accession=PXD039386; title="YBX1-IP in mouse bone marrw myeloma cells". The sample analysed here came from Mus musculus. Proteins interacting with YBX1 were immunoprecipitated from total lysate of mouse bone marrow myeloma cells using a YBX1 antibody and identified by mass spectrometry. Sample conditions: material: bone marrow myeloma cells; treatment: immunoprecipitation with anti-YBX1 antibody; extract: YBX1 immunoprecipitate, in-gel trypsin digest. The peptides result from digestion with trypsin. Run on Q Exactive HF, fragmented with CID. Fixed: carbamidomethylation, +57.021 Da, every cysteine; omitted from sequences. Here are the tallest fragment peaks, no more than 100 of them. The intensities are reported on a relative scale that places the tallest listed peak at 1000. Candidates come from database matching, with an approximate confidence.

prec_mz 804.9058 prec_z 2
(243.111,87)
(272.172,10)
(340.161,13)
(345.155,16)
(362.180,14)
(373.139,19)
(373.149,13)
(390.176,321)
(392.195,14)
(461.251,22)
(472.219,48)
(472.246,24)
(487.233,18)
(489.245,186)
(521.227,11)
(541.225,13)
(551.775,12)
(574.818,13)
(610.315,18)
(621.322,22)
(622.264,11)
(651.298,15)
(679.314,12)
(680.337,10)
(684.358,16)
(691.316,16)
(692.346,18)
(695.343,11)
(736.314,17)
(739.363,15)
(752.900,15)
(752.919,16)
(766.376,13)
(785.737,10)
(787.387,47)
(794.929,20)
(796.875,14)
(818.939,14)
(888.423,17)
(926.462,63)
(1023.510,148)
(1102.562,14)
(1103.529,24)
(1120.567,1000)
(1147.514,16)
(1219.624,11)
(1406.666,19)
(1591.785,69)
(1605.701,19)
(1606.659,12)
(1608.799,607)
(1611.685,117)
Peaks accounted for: 621.322 y5; 692.346 y6 +A; 926.462 y8 +PH; 1023.510 y9 +P; 1120.567 y10 +P; 1219.624 y11 +V; 610.315 y11 2+; 243.111 b2 +NQ; 390.176 b3 +F; 489.245 b4 +V; 1103.529 y10-NH3; 739.363 y13-NH3 2+; 373.149 b3-NH3; 472.219 b4-NH3; 362.180 a3; 461.251 a4; 1608.799 parent
Putative peptide: NQFVPPPHAFGNQR (prob. 99%)
PTMs: none; Molecular formula: C73H105N23O19; Backbone bonds with an ion: 7 of 13; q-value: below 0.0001; Species: Mus musculus; Observed mass: 1607.797 Da; Stretches of unproven order: N1-Q2, P7-H8, F10-R14